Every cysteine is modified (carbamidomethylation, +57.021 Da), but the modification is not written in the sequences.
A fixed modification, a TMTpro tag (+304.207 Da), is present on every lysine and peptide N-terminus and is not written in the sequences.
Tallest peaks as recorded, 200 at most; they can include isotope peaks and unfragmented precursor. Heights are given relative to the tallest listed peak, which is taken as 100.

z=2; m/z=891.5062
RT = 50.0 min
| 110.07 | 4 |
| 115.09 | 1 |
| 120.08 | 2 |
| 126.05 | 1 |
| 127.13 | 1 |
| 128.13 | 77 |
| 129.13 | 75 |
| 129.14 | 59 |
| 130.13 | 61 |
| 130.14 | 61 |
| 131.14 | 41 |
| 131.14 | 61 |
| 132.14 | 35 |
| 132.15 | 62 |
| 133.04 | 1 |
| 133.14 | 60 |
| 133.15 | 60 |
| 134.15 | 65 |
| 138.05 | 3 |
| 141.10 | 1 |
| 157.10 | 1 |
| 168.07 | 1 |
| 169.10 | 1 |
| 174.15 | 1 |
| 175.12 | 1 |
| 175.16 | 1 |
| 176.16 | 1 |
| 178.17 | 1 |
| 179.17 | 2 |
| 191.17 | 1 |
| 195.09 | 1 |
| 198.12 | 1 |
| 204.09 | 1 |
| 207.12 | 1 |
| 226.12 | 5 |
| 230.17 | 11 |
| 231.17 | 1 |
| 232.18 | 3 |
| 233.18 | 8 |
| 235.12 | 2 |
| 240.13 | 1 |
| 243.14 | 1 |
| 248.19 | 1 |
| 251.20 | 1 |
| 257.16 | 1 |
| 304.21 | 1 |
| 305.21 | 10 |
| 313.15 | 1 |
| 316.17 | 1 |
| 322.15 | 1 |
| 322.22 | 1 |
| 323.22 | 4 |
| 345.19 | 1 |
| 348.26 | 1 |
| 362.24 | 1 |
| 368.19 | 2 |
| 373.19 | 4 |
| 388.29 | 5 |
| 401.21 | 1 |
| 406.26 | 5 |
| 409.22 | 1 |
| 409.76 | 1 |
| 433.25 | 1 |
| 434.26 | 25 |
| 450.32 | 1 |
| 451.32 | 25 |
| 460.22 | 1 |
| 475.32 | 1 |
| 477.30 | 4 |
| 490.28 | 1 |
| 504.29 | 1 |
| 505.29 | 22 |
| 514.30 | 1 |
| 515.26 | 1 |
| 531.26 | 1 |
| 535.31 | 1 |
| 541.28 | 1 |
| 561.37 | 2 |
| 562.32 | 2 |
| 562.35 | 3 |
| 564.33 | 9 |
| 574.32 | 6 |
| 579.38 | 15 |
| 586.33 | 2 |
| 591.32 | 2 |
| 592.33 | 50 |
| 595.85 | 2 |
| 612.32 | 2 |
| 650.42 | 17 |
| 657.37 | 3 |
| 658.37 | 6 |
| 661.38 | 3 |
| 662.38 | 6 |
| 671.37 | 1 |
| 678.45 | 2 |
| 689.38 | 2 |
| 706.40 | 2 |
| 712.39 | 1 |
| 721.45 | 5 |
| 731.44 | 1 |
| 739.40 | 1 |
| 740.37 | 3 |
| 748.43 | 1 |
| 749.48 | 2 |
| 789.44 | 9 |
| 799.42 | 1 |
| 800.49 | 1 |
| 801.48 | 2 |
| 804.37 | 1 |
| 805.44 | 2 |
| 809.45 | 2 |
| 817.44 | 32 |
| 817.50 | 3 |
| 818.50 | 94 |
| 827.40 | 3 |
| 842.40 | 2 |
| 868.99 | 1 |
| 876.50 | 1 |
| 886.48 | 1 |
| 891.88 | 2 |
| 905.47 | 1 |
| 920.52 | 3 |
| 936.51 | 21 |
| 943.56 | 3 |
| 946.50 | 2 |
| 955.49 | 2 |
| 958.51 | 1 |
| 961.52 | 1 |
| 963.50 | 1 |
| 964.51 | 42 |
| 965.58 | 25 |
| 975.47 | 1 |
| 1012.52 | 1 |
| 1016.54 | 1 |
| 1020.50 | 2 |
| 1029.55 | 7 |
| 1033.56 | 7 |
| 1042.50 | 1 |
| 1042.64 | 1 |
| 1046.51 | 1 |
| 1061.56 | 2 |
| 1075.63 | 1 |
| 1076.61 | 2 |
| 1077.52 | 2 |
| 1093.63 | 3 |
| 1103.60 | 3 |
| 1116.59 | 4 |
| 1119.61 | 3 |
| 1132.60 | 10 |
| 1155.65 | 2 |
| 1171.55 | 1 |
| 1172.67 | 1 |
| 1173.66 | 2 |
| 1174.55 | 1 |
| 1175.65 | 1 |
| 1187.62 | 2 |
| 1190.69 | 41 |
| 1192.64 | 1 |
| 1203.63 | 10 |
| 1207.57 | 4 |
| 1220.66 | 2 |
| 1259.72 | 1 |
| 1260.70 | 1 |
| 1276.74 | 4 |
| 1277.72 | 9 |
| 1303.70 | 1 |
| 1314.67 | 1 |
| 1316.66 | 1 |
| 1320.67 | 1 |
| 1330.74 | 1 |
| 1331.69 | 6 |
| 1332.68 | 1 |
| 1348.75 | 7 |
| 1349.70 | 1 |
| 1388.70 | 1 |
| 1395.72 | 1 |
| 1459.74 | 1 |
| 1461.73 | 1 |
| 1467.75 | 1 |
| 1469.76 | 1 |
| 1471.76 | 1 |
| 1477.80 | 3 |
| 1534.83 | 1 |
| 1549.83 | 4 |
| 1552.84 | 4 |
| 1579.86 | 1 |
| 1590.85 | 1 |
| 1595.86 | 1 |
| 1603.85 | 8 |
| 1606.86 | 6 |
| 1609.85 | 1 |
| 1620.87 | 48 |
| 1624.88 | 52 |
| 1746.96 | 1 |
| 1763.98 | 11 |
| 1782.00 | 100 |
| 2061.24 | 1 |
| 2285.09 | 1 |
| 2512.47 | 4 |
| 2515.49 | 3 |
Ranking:
#1 EASPQFPAAQK	very strong, 99%
Mods: only the fixed ones
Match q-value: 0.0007
Observed mass: 1780.998 Da
Annotation: 451.32 [y1+] | 579.38 [y2+] | 650.42 [y3+] | 721.45 [y4+] | 818.50 [y5+] | 409.76 [y5++] | 965.58 [y6+] | 1093.63 [y7+] | 1190.69 [y8+] | 595.85 [y8++] | 1277.72 [y9+] | 1348.75 [y10+] | 434.26 [b1+] | 505.29 [b2+] | 592.33 [b3+] | 689.38 [b4+] | 817.44 [b5+] | 964.51 [b6+] | 1061.56 [b7+] | 1132.60 [b8+] | 1203.63 [b9+] | 1331.69 [b10+] | 561.37 [y2-H2O+] | 562.35 [y2-NH3+] | 801.48 [y5-NH3+] | 1076.61 [y7-NH3+] | 1173.66 [y8-NH3+] | 1260.70 [y9-NH3+] | 1330.74 [y10-H2O+] | 574.32 [b3-H2O+] | 671.37 [b4-H2O+] | 799.42 [b5-H2O+] | 946.50 [b6-H2O+] | 1314.67 [b10-NH3+] | 406.26 [a1+] | 477.30 [a2+] | 564.33 [a3+] | 661.38 [a4+] | 789.44 [a5+] | 936.51 [a6+] | 1033.56 [a7+] | 1303.70 [a10+] | 1782.00 [p+] | 141.10 [int PA-CO] | 169.10 [int PA] | 198.12 [int PQ-CO] | 226.12 [int PQ] | 240.13 [int PAA] | 313.15 [int SPQ] | 316.17 [int FPA] | 368.19 [int PAAQ] | 373.19 [int PQF] | 460.22 [int SPQF] | 541.28 [int PQFPA] | 612.32 [int PQFPAA] | 120.08 [imm F] | 305.21 [whole tag] | 127.13 [reporter ion] | 128.13 [reporter ion] | 129.13 [reporter ion] | 129.14 [reporter ion] | 130.13 [reporter ion] | 130.14 [reporter ion] | 131.14 [reporter ion] | 131.14 [reporter ion] | 132.14 [reporter ion] | 132.15 [reporter ion] | 133.14 [reporter ion] | 133.15 [reporter ion] | 134.15 [reporter ion]

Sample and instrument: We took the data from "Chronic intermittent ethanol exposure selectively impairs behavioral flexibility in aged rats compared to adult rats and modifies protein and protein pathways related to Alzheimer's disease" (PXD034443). Sample origin: Rattus norvegicus. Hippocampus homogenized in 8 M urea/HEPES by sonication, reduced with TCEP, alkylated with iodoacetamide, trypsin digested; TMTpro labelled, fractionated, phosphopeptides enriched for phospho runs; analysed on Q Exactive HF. Sample details: material: hippocampus; time: aged (70 weeks old at start); tmt mix: ethanol gavage and water gavage rats; fraction: 2. Enzyme used for proteolysis: trypsin. The instrument used was Q Exactive HF.